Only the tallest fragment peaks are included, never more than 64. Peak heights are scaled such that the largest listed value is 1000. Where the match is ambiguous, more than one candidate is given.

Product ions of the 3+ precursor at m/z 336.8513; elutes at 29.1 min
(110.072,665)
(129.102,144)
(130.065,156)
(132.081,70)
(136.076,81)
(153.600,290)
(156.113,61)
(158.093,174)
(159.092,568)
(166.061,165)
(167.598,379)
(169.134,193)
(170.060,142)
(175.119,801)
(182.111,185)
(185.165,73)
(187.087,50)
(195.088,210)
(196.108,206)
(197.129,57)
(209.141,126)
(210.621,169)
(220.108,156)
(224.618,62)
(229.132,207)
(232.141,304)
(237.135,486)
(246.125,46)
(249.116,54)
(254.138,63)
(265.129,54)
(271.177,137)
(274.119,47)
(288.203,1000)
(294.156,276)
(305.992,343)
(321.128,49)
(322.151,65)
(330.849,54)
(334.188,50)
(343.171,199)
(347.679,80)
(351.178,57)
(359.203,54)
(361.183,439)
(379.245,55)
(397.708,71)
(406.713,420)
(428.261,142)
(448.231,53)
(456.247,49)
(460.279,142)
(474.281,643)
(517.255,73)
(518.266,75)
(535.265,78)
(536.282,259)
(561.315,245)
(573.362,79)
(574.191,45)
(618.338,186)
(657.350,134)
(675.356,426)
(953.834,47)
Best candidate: PVHGGSWIR - firm, 99%
Elemental formula: C46H69N15O11; Calculated monoisotopic mass: 1007.5301 Da; Matched intensity: 66%; Backbone bonds with an ion: 8 of 8; From protein: Sarcoplasmic/endoplasmic reticulum calcium ATPase 2 (ATP2A2, P16615); Location: 282-290; Species: Homo sapiens; Order not fixed by the main ion series: none
Fragment ions: 175.119 (y1) | 288.203 (y2) | 474.281 (y3) | 561.315 (y4) | 618.338 (y5) | 675.356 (y6) | 406.713 (y7++) | 456.247 (y8++) | 197.129 (b2) | 334.188 (b3) | 167.598 (b3++) | 196.108 (b4++) | 448.231 (b5) | 224.618 (b5++) | 535.265 (b6) | 158.093 (y1-NH3) | 271.177 (y2-NH3) | 229.132 (y3-NH3++) | 657.350 (y6-H2O) | 397.708 (y7-H2O++) | 517.255 (b6-H2O) | 169.134 (a2) | 330.849 (prec-H2O+++) | 195.088 (HG internal) | 209.141 (VH-CO internal) | 237.135 (VH internal) | 246.125 (SW-CO internal) | 274.119 (SW internal) | 294.156 (VHG internal) | 351.178 (VHGG internal) | 110.072 (H immonium) | 159.092 (W immonium)

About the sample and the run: The sample was prepared from Homo sapiens. Fragmentation: HCD.